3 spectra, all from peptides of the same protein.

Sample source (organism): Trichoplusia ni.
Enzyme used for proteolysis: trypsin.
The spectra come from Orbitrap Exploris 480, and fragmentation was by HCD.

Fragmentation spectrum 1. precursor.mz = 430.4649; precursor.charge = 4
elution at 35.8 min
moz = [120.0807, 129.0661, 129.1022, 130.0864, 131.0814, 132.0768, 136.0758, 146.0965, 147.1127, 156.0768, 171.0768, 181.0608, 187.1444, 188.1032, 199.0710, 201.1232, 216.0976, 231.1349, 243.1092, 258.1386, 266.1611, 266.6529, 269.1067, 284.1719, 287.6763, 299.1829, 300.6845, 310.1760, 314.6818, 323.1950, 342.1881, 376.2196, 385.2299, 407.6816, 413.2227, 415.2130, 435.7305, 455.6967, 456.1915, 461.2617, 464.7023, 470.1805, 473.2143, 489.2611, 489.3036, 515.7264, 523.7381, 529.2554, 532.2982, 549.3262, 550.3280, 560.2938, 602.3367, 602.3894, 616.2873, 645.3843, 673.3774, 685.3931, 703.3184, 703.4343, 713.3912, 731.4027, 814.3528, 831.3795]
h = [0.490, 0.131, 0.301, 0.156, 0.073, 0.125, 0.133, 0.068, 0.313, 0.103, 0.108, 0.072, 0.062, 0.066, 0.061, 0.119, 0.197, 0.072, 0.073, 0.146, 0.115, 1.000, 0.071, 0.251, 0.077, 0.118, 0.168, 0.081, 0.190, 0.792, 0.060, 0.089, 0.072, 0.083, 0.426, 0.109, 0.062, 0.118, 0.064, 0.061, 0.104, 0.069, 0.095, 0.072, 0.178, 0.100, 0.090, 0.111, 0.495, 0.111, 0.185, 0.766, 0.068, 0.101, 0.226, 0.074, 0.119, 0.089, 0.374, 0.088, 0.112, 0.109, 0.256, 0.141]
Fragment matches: [(147.11, "y1 +K"), (284.17, "y2 +H"), (415.21, "y3 +M"), (529.26, "y4 +N"), (616.29, "y5 +S"), (703.32, "y6 +S"), (831.38, "y7 +Q"), (473.21, "y8^2 +N"), (523.74, "y9^2 +T"), (299.18, "b3 +AAR"), (413.22, "b4 +N"), (560.29, "b5 +F"), (673.38, "b6 +L"), (129.10, "y1-H2O"), (130.09, "y1-NH3"), (266.16, "y2-H2O"), (814.35, "y7-NH3"), (407.68, "y7-NH3^2"), (464.70, "y8-NH3^2"), (435.73, "b8-H2O^2"), (385.23, "a4"), (532.30, "a5"), (645.38, "a6"), (342.19, "int ARN"), (470.18, "int SNMH"), (120.08, "F immonium")]
Shortlist: {"AARNFLTNQSSNMHK": "almost certain"}

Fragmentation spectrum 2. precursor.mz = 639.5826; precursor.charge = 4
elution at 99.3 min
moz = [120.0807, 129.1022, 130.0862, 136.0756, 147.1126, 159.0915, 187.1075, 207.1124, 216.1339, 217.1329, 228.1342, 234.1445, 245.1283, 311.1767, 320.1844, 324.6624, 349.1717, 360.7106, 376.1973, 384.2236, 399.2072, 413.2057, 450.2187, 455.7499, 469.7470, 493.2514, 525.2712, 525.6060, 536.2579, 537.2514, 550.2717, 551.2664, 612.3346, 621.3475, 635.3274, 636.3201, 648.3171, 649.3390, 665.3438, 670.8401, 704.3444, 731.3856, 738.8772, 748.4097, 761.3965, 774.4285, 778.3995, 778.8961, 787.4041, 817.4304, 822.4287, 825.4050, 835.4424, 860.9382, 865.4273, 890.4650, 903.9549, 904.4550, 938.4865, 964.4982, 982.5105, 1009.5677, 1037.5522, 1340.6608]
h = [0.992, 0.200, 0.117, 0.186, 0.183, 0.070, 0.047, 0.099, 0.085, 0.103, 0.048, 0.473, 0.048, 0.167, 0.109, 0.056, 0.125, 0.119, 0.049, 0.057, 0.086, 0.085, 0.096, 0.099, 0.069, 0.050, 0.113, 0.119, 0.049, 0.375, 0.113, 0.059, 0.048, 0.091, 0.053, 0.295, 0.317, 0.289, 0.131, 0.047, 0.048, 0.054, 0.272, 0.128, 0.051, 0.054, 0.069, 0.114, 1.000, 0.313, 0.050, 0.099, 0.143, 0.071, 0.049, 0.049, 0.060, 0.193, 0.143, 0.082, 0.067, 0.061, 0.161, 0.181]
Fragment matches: [(147.11, "y1 +K"), (234.14, "y2 +S"), (349.17, "y3 +D"), (450.22, "y4 +T"), (537.25, "y5 +S"), (636.32, "y6 +V"), (665.34, "y11^2"), (738.88, "y12^2 +F"), (787.40, "y13^2 +P"), (525.27, "y13^3"), (860.94, "y14^2 +F"), (904.46, "y15^2 +S"), (228.13, "b2 +LN"), (493.25, "b4 +QH"), (550.27, "b5 +G"), (649.34, "b6 +V"), (748.41, "b7 +V"), (835.44, "b8 +S"), (982.51, "b9 +F"), (822.43, "b14^2"), (903.95, "b15^2 +Y"), (129.10, "y1-H2O"), (130.09, "y1-NH3"), (216.13, "y2-H2O"), (778.40, "y13-H2O^2"), (778.90, "y13-NH3^2"), (731.39, "b7-NH3"), (817.43, "b8-H2O"), (964.50, "b9-H2O"), (621.35, "a6"), (635.33, "parent-NH3^4"), (187.11, "int VS"), (217.13, "int FP-CO"), (245.13, "int FP"), (825.41, "int PFFRNY"), (120.08, "F immonium"), (136.08, "Y immonium"), (525.61, "y13^3 M+1")]
Shortlist: {"LNQHGVVSFPFFRNYLVSTDSK": "almost certain"}

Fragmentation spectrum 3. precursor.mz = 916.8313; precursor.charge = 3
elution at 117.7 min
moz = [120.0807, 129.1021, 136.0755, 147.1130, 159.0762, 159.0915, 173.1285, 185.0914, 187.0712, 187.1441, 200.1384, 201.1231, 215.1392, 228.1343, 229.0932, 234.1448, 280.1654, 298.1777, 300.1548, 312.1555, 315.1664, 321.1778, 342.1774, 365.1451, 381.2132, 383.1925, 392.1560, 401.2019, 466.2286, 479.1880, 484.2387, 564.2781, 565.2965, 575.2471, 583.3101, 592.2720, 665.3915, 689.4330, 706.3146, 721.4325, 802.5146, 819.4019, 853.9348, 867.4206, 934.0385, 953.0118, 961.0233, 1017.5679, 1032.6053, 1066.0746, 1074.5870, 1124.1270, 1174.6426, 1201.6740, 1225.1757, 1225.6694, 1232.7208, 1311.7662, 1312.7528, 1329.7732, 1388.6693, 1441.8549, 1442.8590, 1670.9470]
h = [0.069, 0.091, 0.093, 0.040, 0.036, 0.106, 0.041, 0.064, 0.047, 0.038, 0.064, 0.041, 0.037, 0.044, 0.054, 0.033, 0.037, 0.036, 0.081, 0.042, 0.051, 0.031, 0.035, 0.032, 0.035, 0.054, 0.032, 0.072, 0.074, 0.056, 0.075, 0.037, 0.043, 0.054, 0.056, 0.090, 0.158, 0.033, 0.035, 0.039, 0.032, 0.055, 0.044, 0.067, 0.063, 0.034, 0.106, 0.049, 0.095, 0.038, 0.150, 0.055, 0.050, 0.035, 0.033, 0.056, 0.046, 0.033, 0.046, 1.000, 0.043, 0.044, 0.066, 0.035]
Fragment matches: [(147.11, "y1 +K"), (234.14, "y2 +S"), (321.18, "y3 +S"), (689.43, "y6 +LRV"), (802.51, "y7 +I"), (1032.61, "y9 +TE"), (1232.72, "y11 +SI"), (1329.77, "y12 +P"), (665.39, "y12^2"), (1442.86, "y13 +I"), (1670.95, "y15 +NN"), (961.02, "y17^2 +SY"), (1017.57, "y18^2 +L"), (1074.59, "y19^2 +N"), (1124.13, "y20^2 +V"), (1174.64, "y21^2 +T"), (1225.18, "y22^2 +T"), (187.07, "b2 +AD"), (300.15, "b3 +L"), (401.20, "b4 +T"), (129.10, "y1-H2O"), (280.17, "y5-NH3^2"), (1311.77, "y12-H2O"), (1312.75, "y12-NH3"), (1066.07, "y19-NH3^2"), (383.19, "b4-H2O"), (484.24, "b5-H2O"), (583.31, "b6-H2O"), (159.08, "a2"), (173.13, "int TV-CO"), (185.09, "int PS"), (187.14, "int LT-CO"), (200.14, "int NL-CO"), (201.12, "int TV"), (215.14, "int LT"), (228.13, "int NL"), (229.09, "int NN"), (298.18, "int IPS"), (315.17, "int TVN"), (342.18, "int NNI"), (365.15, "int SYN"), (392.16, "int YNN"), (479.19, "int SYNN"), (136.08, "Y immonium"), (1225.67, "y22^2 M+1")]
Shortlist: {"ADLTTVNLSYNNIPSITEILRVSSK": "almost certain"}

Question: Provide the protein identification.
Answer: Nuclear RNA export factor 2-like (LOC113499526, A0A7E5W5D0).

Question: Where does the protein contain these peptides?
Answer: ADLTTVNLSYNNIPSITEILRVSSK (211-235), LNQHGVVSFPFFRNYLVSTDSK (274-295), AARNFLTNQSSNMHK (351-365).

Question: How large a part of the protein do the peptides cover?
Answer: 62 of its 543 residues (11%).